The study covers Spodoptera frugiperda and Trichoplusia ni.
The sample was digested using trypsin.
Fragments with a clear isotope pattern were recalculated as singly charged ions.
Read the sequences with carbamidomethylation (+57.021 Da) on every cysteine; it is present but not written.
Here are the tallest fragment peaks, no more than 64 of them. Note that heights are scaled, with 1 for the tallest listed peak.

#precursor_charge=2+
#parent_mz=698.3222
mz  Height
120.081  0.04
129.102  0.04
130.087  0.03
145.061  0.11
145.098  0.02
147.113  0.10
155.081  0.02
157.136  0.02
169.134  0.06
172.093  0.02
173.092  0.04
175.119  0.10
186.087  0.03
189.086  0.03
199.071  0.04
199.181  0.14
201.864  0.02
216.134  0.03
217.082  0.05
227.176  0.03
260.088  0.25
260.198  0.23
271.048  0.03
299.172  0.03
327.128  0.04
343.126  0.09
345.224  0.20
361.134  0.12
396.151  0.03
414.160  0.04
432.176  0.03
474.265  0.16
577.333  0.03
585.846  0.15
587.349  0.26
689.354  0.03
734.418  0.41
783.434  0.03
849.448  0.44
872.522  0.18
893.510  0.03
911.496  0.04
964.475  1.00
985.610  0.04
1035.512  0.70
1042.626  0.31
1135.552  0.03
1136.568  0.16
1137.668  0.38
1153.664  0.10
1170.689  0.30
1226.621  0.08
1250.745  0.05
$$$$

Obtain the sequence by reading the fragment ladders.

The 2+ precursor ion, m/z 698.3222, has neutral mass 1394.630 Da.

y ions, from the C-terminus, starting at water plus a proton (19.018):
y1 175.119: +156.101 = R
y3 345.224: +170.105 = a gap that may be A + V, or G + L/I (this step gives no order)
y4 474.265: +129.041 = E
y5 587.349: +113.084 = L/I
y6 734.418: +147.069 = F
y7 849.448: +115.030 = D
y8 964.475: +115.027 = a gap consistent with D
y9 1035.512: +71.037 = A
y10 1136.568: +101.056 = T
End of the y ladder to MH+: 259.07 = an unread stretch

Reading the b ions from the N-terminus, with a proton (1.007) as the start:
b2 145.061: +144.054 = a gap that may be G + S (this step gives no order)
b3 260.088: +115.027 = D
b4 361.134: +101.046 = T
b5 432.176: +71.042 = A

These steps get as far as (144.054 Da)DTA(115.027 Da)DFLE(170.105 Da)R, leaving the gaps open. L stands for leucine or isoleucine, which have the same mass.

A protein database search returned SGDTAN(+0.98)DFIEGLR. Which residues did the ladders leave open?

SG accounts for the 144.054 gap (calc. 144.053).
N(+0.98) accounts for the 115.027 gap (calc. 115.027).
GL accounts for the 170.105 gap (calc. 170.106).
Peptide mass: 1394.631 Da (calculated).

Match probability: 99%
Fragment matches: 120.081: imm. F; 145.061: b2; 145.098: internal-TA-CO; 155.081: internal-TA-H2O; 173.092: internal-TA; 175.119: y1; 189.086: internal-DT-CO; 199.071: internal-DT-H2O; 217.082: internal-DT; 260.088: b3; 343.126: b4-H2O; 345.224: y3; 361.134: b4; 414.160: b5-H2O; 432.176: b5; 474.265: y4; 587.349: y5; 734.418: y6; 849.448: y7; 964.475: y8; 1035.512: y9; 1136.568: y10